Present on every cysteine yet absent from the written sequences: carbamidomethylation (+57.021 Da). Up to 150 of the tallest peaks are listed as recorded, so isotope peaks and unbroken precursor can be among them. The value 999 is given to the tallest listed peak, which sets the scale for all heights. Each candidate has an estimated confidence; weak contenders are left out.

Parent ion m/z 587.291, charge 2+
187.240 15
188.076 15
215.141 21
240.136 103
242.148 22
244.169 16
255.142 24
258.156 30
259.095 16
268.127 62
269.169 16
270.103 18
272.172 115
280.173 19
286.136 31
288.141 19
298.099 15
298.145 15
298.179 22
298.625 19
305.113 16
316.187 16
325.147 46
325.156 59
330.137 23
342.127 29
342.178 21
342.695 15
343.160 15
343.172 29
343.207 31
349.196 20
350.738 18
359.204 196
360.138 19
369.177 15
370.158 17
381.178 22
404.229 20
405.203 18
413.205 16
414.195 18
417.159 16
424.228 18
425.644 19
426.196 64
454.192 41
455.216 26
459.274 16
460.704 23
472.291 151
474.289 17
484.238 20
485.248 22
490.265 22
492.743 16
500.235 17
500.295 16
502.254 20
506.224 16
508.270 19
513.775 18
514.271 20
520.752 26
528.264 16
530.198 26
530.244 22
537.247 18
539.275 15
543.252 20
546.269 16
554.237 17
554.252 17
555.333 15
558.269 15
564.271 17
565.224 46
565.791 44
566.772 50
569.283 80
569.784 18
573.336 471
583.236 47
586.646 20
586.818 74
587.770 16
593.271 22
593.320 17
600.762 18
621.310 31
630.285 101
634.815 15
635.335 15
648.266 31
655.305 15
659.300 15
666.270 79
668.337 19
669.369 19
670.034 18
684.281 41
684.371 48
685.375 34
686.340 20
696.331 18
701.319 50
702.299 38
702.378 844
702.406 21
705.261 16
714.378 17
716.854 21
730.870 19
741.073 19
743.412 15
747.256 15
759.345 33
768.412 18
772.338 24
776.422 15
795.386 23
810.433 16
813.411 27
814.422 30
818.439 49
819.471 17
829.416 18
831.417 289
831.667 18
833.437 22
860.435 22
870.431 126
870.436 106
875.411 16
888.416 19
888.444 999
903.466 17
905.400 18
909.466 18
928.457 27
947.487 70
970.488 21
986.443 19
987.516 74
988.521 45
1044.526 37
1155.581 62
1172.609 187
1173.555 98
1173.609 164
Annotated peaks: 272.172 y2+, 359.204 y3+, 472.291 y4+, 573.336 y5+, 702.378 y6+, 831.417 y7+, 888.444 y8+, 987.516 y9+, 1044.526 y10+, 286.136 b3+, 343.160 b4+, 702.299 b7+, 255.142 y2-NH3+, 342.178 y3-NH3+, 555.333 y5-H2O+, 684.371 y6-H2O+, 813.411 y7-H2O+, 870.431 y8-H2O+, 970.488 y9-NH3+, 485.248 y9-H2O++, 513.775 y10-H2O++, 268.127 b3-H2O+, 325.147 b4-H2O+, 454.192 b5-H2O+, 583.236 b6-H2O+, 684.281 b7-H2O+, 215.141 TL internal, 259.095 EE internal, 298.179 LSP internal, 342.127 EET-H2O internal, 360.138 EET internal, 685.375 y6-H2O+ 13C, 988.521 y9+ 13C
What it could be:
#1 EGVGEETLSPR (almost certain, 99%)
Mods: none; Elemental formula: C48H80N14O20; Theoretical neutral mass: 1172.5673 Da; Backbone bonds with an ion: 9 of 10; Protein: Cingulin-like protein 1 (Cgnl1, Q6AW69); Location: 244-254; Species: Mus musculus; Order taken from the database: P10-R11

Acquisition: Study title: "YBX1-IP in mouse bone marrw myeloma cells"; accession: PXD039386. Derived from Mus musculus. Sample details: material: bone marrow myeloma cells; treatment: immunoprecipitation with anti-YBX1 antibody; extract: YBX1 immunoprecipitate, in-gel trypsin digest. Proteolysis was carried out with trypsin. Spectra were acquired by CID fragmentation; the instrument was Q Exactive HF.